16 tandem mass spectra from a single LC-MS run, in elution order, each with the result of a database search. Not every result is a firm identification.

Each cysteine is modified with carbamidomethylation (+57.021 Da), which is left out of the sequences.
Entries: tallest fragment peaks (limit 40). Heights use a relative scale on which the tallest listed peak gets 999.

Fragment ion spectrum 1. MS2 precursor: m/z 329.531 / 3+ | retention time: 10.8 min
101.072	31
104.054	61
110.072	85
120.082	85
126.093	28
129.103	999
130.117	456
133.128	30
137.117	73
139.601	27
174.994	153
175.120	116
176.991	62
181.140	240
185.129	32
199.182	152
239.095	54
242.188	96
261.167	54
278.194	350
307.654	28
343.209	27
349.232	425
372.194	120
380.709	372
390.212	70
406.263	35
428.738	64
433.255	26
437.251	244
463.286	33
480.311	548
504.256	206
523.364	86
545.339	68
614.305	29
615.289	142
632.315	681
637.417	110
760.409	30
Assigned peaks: imm. Q at 101.072 | y1+ at 175.120 | a2+ at 199.182 | y5-H2O++ at 307.654 | y6++ at 380.709 | y3+ at 390.212 | y7-NH3++ at 428.738 | y7++ at 437.251 | y4+ at 504.256 | y5-H2O+ at 614.305 | y5-NH3+ at 615.289 | y5+ at 632.315 | y6+ at 760.409
ID: ILKQNNTR, probability 0.99
Monoisotopic mass: 985.5669 Da
Bonds covered: 6 of 7
Source protein: Transcription elongation factor SPT6 (SUPT6H, Q7KZ85)
Stretches of unproven order: N6-T7

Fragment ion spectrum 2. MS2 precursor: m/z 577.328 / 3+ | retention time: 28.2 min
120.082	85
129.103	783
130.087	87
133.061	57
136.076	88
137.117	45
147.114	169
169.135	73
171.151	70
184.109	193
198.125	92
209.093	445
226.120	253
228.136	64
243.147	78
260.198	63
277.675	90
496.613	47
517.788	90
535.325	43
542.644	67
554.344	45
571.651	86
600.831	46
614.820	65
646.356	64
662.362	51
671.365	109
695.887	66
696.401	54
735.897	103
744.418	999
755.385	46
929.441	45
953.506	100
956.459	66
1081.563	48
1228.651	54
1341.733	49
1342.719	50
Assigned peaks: imm. F at 120.082 | y1-H2O+ at 129.103 | y1-NH3+ at 130.087 | y1+ at 147.114 | b2-NH3+ at 226.120 | b2+ at 243.147 | y2+ at 260.198 | y12+++ at 496.613 | y8++ at 517.788 | y4+ at 535.325 | p-NH3+++ at 571.651 | y10++ at 646.356 | b11++ at 662.362 | y11++ at 695.887 | b6+ at 696.401 | b12++ at 735.897 | y12++ at 744.418
ID: NKPVKELRDDQFLK, probability 0.99
Monoisotopic mass: 1728.9523 Da
Bonds covered: 8 of 13
Source protein: Transcription elongation factor SPT6 (SUPT6H, Q7KZ85)
Stretches of unproven order: N1-K2, K5-E6, L7-D10

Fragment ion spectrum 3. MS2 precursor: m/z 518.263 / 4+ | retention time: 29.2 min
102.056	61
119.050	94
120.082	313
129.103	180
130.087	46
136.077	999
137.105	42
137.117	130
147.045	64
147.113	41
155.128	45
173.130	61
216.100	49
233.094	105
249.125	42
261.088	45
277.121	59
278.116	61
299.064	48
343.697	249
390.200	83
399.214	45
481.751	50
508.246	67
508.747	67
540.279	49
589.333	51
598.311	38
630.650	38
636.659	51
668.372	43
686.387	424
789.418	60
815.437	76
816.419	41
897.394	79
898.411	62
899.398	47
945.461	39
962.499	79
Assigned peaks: imm. E at 102.056 | imm. F at 120.082 | y1-H2O+ at 129.103 | y1-NH3+ at 130.087 | imm. Y at 136.077 | y1+ at 147.113 | internal-SQ at 216.100 | internal-FE-CO at 249.125 | b2-NH3+ at 261.088 | internal-FE at 277.121 | b2+ at 278.116 | y7++ at 343.697 | y4+ at 390.200 | y8-H2O++ at 399.214 | y9++ at 481.751 | internal-PAKGGE at 540.279 | y6+ at 589.333 | y17+++ at 598.311 | y7-H2O+ at 668.372 | y7+ at 686.387 | y15++ at 789.418 | y8+ at 815.437 | y9+ at 962.499
ID: YNSQTAKDSIFEPAKGGEK, probability 0.90
Monoisotopic mass: 2069.0065 Da
Bonds covered: 8 of 18
Source protein: Double-stranded RNA-specific adenosine deaminase (ADAR, P55265)
Stretches of unproven order: Y1-N2, S3-Q4, T5-I10, A14-K15, G16-E18

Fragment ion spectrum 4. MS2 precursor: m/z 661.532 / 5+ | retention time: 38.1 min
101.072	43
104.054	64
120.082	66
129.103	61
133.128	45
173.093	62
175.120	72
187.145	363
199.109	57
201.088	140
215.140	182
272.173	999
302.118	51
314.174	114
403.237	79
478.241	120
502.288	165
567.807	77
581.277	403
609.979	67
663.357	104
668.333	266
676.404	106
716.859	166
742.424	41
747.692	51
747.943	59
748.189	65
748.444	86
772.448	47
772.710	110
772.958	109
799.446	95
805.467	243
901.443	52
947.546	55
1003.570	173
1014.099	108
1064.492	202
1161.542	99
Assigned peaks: imm. Q at 101.072 | imm. F at 120.082 | a2+ at 173.093 | y1+ at 175.120 | b2+ at 201.088 | y2+ at 272.173 | b3+ at 314.174 | y13+++ at 478.241 | y12++ at 668.333 | y13++ at 716.859
ID: AELFQQEQQSADKPASLPPASQASNHRDPR, probability 0.60

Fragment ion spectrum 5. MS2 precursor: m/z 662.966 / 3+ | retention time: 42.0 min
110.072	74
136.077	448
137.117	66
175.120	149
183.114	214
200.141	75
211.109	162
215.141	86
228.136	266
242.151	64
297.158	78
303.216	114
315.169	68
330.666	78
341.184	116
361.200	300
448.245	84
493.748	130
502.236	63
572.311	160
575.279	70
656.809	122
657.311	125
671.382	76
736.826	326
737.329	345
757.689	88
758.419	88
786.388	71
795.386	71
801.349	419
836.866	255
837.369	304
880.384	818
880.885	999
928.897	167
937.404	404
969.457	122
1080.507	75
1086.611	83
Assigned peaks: imm. Y at 136.077 | y1+ at 175.120 | a2+ at 200.141 | b2-NH3+ at 211.109 | b2+ at 228.136 | b3-H2O+ at 297.158 | b3+ at 315.169 | y2+ at 361.200 | y7++ at 493.748 | y8++ at 575.279 | y9++ at 656.809 | y9++ M+1 at 657.311 | y10++ at 736.826 | y10++ M+1 at 737.329 | y11++ at 801.349 | y12++ at 836.866 | y12++ M+1 at 837.369 | y13++ at 880.384 | y13++ M+1 at 880.885 | y14-NH3++ at 928.897 | y14++ at 937.404 | y7-NH3+ at 969.457
ID: LNSAECYYPERNEWR, probability 0.99
Monoisotopic mass: 1985.8690 Da
Bonds covered: 10 of 14
Source protein: Kelch-like ECH-associated protein 1 (KEAP1, Q14145)
Stretches of unproven order: P9-E13

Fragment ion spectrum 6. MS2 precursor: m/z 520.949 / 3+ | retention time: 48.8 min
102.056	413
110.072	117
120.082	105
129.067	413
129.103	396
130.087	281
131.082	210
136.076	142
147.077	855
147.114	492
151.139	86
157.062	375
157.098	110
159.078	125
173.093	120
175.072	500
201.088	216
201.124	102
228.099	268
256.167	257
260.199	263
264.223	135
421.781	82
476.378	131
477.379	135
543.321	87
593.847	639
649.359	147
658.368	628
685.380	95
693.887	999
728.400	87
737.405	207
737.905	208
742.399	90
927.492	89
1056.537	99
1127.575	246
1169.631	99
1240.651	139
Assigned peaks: imm. E at 102.056 | y1-H2O+ at 129.103 | y1-NH3+ at 130.087 | internal-SA-CO at 131.082 | a2+ at 147.077 | y1+ at 147.114 | b2-H2O+ at 157.062 | internal-SA at 159.078 | internal-AE-CO at 173.093 | b2+ at 175.072 | internal-AE at 201.088 | b3-H2O+ at 228.099 | y2+ at 260.199 | y7++ at 421.781 | y9++ at 543.321 | y10++ at 593.847 | y11-H2O++ at 649.359 | y11++ at 658.368 | y12-NH3++ at 685.380 | y12++ at 693.887 | y13-H2O++ at 728.400 | y13++ at 737.405 | y13++ M+1 at 737.905
ID: SSAETNELREALLK, probability 0.99
Monoisotopic mass: 1559.8155 Da
Bonds covered: 8 of 13
Source protein: NEDD4-binding protein 1 (N4BP1, O75113)
Stretches of unproven order: N6-E7, L8-L12

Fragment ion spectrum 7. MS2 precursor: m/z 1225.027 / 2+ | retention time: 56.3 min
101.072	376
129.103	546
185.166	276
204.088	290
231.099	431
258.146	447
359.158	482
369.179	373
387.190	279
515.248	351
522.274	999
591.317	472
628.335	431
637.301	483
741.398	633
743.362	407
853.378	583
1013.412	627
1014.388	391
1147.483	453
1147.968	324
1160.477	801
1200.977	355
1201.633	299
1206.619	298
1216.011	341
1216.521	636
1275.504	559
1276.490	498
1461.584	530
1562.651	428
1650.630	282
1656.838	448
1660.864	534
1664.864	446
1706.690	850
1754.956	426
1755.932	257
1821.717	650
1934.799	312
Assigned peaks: imm. Q at 101.072 | a2+ at 129.103 | internal-TE at 231.099 | b3+ at 258.146 | internal-TEQ at 359.158 | b4-H2O+ at 369.179 | b4+ at 387.190 | b5+ at 515.248 | y4+ at 522.274 | b6+ at 628.335 | y5+ at 637.301 | b7+ at 743.362 | y7+ at 853.378 | y8+ at 1013.412 | y9+ at 1160.477 | p-H2O++ at 1216.011 | p-NH3++ at 1216.521 | y10+ at 1275.504 | y11+ at 1461.584 | y14+ at 1706.690 | y15+ at 1821.717 | y16+ at 1934.799
ID: GVTEQLDGSTWDFCSEDCKSK, probability 0.99
Monoisotopic mass: 2448.0210 Da
Bonds covered: 12 of 20
Source protein: Zinc finger MYM-type protein 3 (ZMYM3, Q14202)
Stretches of unproven order: G1-T3, G8-T10, S15-E16, C18-K21

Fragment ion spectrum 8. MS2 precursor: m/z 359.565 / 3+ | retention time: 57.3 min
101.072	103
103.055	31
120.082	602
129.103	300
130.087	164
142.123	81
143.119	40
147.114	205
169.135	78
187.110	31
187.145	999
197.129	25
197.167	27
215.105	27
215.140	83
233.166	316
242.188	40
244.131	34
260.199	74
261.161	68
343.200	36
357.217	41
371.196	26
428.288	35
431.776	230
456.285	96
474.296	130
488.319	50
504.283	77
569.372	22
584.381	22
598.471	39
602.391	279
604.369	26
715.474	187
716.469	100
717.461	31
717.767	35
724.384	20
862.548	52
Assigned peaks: imm. F at 120.082 | y1-H2O+ at 129.103 | y1-NH3+ at 130.087 | y1+ at 147.114 | internal-DV-CO at 187.110 | a2+ at 187.145 | b2-H2O+ at 197.129 | internal-DV at 215.105 | b2+ at 215.140 | internal-IF-CO at 233.166 | y2-H2O+ at 242.188 | internal-KD at 244.131 | y2+ at 260.199 | internal-IF at 261.161 | internal-KDV at 343.200 | internal-LKD at 357.217 | y7++ at 431.776 | y4-H2O+ at 456.285 | y4+ at 474.296 | y8++ at 488.319 | internal-FLKD at 504.283 | y5-H2O+ at 584.381 | y5+ at 602.391 | y6+ at 715.474 | y7+ at 862.548
ID: TIFLKDVLK, probability 0.99
Monoisotopic mass: 1075.6641 Da
Bonds covered: 7 of 8
Source protein: Pleckstrin homology domain-containing family A member 2 (PLEKHA2, Q9HB19)
Stretches of unproven order: D6-V7

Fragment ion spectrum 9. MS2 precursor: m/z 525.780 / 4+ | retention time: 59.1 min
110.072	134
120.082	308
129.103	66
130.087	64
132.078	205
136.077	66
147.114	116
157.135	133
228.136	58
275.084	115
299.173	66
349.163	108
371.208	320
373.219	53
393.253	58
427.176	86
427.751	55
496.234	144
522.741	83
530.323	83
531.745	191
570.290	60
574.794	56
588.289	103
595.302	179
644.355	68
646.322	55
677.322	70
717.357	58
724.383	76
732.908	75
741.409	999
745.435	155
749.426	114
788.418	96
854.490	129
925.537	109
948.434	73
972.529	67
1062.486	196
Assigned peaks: imm. H at 110.072 | imm. F at 120.082 | y1-H2O+ at 129.103 | y1-NH3+ at 130.087 | y1+ at 147.114 | internal-NL at 228.136 | b2+ at 275.084 | internal-NLA at 299.173 | internal-PNH at 349.163 | y6++ at 371.208 | y3+ at 393.253 | y7++ at 427.751 | internal-PNHF at 496.234 | b9-H2O++ at 522.741 | b9++ at 531.745 | internal-PSSNLA at 570.290 | b10++ at 588.289 | internal-PNHFV at 595.302 | y5+ at 644.355 | b5+ at 677.322 | y6-NH3+ at 724.383 | y6+ at 741.409 | y7+ at 854.490 | y8+ at 925.537 | b8+ at 948.434 | b9+ at 1062.486
ID: NCVRFPSSNLAIPNHFVK, probability 0.99
Monoisotopic mass: 2099.0735 Da
Bonds covered: 10 of 17
Source protein: DNA polymerase epsilon subunit 2 (POLE2, P56282)
Stretches of unproven order: N1-C2, V3-F5, P6-S8, N14-H15, F16-V17

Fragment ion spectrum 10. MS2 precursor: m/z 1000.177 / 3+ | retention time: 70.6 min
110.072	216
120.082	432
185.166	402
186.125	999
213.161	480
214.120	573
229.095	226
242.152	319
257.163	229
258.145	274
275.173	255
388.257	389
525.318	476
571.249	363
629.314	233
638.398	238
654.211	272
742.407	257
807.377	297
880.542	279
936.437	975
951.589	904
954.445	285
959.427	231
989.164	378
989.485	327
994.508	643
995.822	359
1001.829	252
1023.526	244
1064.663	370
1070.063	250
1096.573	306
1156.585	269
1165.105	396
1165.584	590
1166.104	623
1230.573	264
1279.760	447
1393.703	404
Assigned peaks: imm. H at 110.072 | imm. F at 120.082 | a2+ at 186.125 | b2+ at 214.120 | internal-NN at 229.095 | internal-LQ at 242.152 | y2-H2O+ at 257.163 | y2-NH3+ at 258.145 | y2+ at 275.173 | y3+ at 388.257 | y4+ at 525.318 | b5+ at 571.249 | y5+ at 638.398 | b7+ at 807.377 | y7+ at 880.542 | b8-H2O+ at 936.437 | y8+ at 951.589 | b8+ at 954.445 | b16-NH3++ at 959.427 | p-NH3+++ at 994.508 | y9+ at 1064.663 | y18++ at 1096.573 | y19-NH3++ at 1156.585 | y19++ at 1165.105 | b10+ at 1230.573 | y11+ at 1279.760
ID: NVNNEVHFFENNNFNTIANKLHLQK, probability 0.99
Monoisotopic mass: 2997.4846 Da
Bonds covered: 14 of 24
Source protein: Eukaryotic translation initiation factor 2A (EIF2A, Q9BY44)
Stretches of unproven order: N1-V2, N3-E5, F9-E10, N11-F14, N15-T16, N19-K20, Q24-K25

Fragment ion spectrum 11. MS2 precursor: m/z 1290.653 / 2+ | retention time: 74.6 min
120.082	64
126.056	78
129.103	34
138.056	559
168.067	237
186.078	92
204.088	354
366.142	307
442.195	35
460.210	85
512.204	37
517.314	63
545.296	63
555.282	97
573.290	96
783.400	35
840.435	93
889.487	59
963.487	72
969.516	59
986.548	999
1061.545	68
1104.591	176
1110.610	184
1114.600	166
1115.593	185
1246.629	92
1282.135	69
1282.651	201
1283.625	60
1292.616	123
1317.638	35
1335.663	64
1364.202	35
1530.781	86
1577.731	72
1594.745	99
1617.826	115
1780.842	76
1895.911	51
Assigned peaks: imm. F at 120.082 | y1-H2O+ at 129.103 | b5-H2O+ at 442.195 | b5+ at 460.210 | y4+ at 517.314 | a6+ at 545.296 | b6-H2O+ at 555.282 | b6+ at 573.290 | b8-NH3+ at 783.400 | y7+ at 889.487 | b9+ at 963.487 | y8-NH3+ at 969.516 | y8+ at 986.548 | y9+ at 1115.593 | y10+ at 1246.629 | p-NH3++ at 1282.135 | b13-NH3+ at 1317.638 | y13+ at 1530.781 | b15-NH3+ at 1577.731 | b15+ at 1594.745 | y14+ at 1617.826 | y15+ at 1780.842
ID: LGSSDILNYSGNLMEPPFQNQKK, probability 0.90
Monoisotopic mass: 2579.2690 Da
Bonds covered: 10 of 22
Source protein: Thioredoxin domain-containing protein 9 (TXNDC9, O14530)
Stretches of unproven order: L1-D5, L7-N8, G11-L13, P17-Q19, N20-K23

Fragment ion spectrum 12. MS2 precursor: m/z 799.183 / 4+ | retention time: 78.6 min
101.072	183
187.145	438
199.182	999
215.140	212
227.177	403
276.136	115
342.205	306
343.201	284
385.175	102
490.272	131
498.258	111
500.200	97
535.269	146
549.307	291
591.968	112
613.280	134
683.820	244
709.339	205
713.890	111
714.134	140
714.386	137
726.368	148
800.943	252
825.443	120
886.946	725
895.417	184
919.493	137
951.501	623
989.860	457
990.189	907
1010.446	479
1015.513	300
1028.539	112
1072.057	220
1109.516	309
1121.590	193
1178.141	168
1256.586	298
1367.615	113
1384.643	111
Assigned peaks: internal-TI-CO at 187.145 | a2+ at 199.182 | internal-TI at 215.140 | b2+ at 227.177 | b3+ at 342.205 | internal-PSAE at 385.175 | internal-PSAEI at 498.258 | y4+ at 535.269 | b7+ at 726.368 | y15++ at 886.946 | y25+++ at 951.501 | y26+++ at 989.860 | y26+++ M+1 at 990.189 | y17++ at 1015.513 | y18++ at 1072.057 | y19++ at 1121.590 | y20++ at 1178.141
ID: LLDPSAEIIVLKEPPTIRPNSPYDLCSR, probability 0.90
Monoisotopic mass: 3192.6853 Da
Bonds covered: 9 of 27
Source protein: Ubiquitin carboxyl-terminal hydrolase 28 (USP28, Q96RU2)
Stretches of unproven order: P4-E7, K12-E13, P14-D24, L25-R28

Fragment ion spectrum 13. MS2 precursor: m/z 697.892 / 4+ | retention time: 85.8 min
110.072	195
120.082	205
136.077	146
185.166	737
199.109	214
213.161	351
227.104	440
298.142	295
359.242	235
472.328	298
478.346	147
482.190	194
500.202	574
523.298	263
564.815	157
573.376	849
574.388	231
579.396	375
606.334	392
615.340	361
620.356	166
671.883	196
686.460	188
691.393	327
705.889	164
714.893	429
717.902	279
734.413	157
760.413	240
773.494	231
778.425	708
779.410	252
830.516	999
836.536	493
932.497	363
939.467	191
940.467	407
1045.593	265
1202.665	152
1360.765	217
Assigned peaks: imm. H at 110.072 | internal-PE-CO at 199.109 | internal-PE at 227.104 | internal-PEA at 298.142 | y3+ at 359.242 | y4+ at 472.328 | internal-PEASD at 500.202 | b11++ at 523.298 | b12-H2O++ at 564.815 | y5+ at 573.376 | b13-H2O++ at 615.340 | b6+ at 620.356 | b14-H2O++ at 671.883 | y6+ at 686.460 | b7+ at 691.393 | y14-H2O++ at 705.889 | y14++ at 714.893 | b8-H2O+ at 760.413 | y7+ at 773.494 | b8+ at 778.425 | y8+ at 830.516 | b10+ at 932.497 | b11+ at 1045.593 | b14+ at 1360.765
ID: GLAHQLASPGLTTLPEASDVGSITLALR, probability 0.90
Monoisotopic mass: 2787.5131 Da
Bonds covered: 12 of 27
Source protein: Serine/threonine-protein kinase mTOR (MTOR, P42345)
Stretches of unproven order: G1-L6, P9-G10, T12-L14, P15-V20, A26-R28

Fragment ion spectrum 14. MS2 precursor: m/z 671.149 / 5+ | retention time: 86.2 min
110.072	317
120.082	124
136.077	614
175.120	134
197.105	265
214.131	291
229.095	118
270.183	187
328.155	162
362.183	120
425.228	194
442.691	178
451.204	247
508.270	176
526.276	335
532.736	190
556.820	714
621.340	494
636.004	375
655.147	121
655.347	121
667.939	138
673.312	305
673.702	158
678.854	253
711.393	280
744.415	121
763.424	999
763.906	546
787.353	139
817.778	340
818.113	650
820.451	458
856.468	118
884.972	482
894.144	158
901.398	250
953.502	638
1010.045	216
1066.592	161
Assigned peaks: imm. H at 110.072 | imm. Y at 136.077 | y1+ at 175.120 | b2-NH3+ at 197.105 | b2+ at 214.131 | internal-NN at 229.095 | internal-GVL at 270.183 | b6-H2O++ at 328.155 | b4+ at 425.228 | b8-NH3++ at 442.691 | b8++ at 451.204 | b5-H2O+ at 508.270 | b5+ at 526.276 | b9++ at 532.736 | y9++ at 556.820 | y10++ at 621.340 | y16+++ at 636.004 | b6+ at 673.312 | y17+++ at 673.702 | y11++ at 678.854 | y18+++ at 711.393 | y19+++ at 744.415 | y20+++ at 763.424 | y13++ at 763.906 | b7+ at 787.353 | y21+++ at 817.778 | y21+++ M+1 at 818.113 | y14++ at 820.451 | y15++ at 884.972 | b8+ at 901.398 | y16++ at 953.502 | y17++ at 1010.045 | y18++ at 1066.592
ID: GRPNTM(+15.99)NNYGVLLHELGLDEPLMTPLRER, probability 0.99
Monoisotopic mass: 3350.6864 Da
Bonds covered: 18 of 28
Source protein: 2-oxoglutarate and iron-dependent oxygenase domain-containing protein 2 (OGFOD2, Q6N063)
Stretches of unproven order: G1-R2, P3-N4, G17-L18, P21-E28

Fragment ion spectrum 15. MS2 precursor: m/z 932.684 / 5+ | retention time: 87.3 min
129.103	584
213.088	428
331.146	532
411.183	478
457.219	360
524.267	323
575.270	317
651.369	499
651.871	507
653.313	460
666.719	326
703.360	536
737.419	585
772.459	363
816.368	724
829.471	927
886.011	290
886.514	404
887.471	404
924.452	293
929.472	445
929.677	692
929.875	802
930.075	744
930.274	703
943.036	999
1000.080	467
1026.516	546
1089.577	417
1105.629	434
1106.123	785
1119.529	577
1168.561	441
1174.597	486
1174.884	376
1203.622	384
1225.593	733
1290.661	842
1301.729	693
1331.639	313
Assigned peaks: y1-H2O+ at 129.103 | internal-PD at 213.088 | b3+ at 411.183 | b7++ at 457.219 | b4+ at 524.267 | y11++ at 651.369 | y11++ M+1 at 651.871 | b5+ at 653.313 | y17+++ at 666.719 | y19+++ at 737.419 | b6+ at 816.368 | y14++ at 829.471 | y15++ at 886.011 | y15++ M+1 at 886.514 | y16++ at 943.036 | b8+ at 1026.516 | y19++ at 1105.629 | y19++ M+1 at 1106.123 | b19++ at 1168.561 | b20++ at 1225.593 | y11+ at 1301.729 | b22++ at 1331.639
ID: CIHLEYPLLAEYDFRNDSVNPDINIDLKPTAVLRPYQEK, probability 0.90
Monoisotopic mass: 4658.3479 Da
Bonds covered: 13 of 38
Source protein: General transcription and DNA repair factor IIH helicase/translocase subunit XPB (ERCC3, P19447)
Stretches of unproven order: C1-H3, L9-V19, P21-D22, D26-K28, P29-K39

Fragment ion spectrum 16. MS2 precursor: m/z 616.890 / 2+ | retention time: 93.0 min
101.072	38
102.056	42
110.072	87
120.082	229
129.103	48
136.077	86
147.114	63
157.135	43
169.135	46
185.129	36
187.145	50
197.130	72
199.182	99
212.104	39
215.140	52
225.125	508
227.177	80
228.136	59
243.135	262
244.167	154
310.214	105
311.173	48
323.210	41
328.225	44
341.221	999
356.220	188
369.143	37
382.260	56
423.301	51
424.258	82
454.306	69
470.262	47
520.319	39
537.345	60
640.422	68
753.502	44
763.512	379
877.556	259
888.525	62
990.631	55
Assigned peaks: a1+ at 102.056 | y1-H2O+ at 129.103 | y1+ at 147.114 | internal-PV-CO at 169.135 | internal-PV at 197.130 | internal-LL-CO at 199.182 | internal-NP at 212.104 | a2+ at 215.140 | b2-H2O+ at 225.125 | internal-LL at 227.177 | internal-LN at 228.136 | b2+ at 243.135 | y2+ at 244.167 | internal-PVL at 310.214 | internal-NPV at 311.173 | y3-H2O+ at 323.210 | a3+ at 328.225 | y3+ at 341.221 | b3+ at 356.220 | y7++ at 382.260 | internal-PVLL at 423.301 | internal-LNPV at 424.258 | y4+ at 454.306 | b4+ at 470.262 | y7+ at 763.512 | y8+ at 877.556 | y9+ at 990.631
ID: (+42.01)-SLLNPVLLPPK, probability 0.99
Monoisotopic mass: 1231.7540 Da
Bonds covered: 7 of 10
Source protein: 1-phosphatidylinositol 4,5-bisphosphate phosphodiesterase beta-2 (PLCB2, Q00722)
Stretches of unproven order: S1-L2, P5-L7

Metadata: The sample was prepared from Homo sapiens. Experimental condition: extract: whole proteome; method: triplex SILAC (light/medium/heavy), basic reversed-phase fractionation, Q Exactive; silac mix: light DMSO, medium lenalidomide 1 uM, heavy lenalidomide 10 uM; fraction: 21. enzyme=trypsin. These are HCD spectra.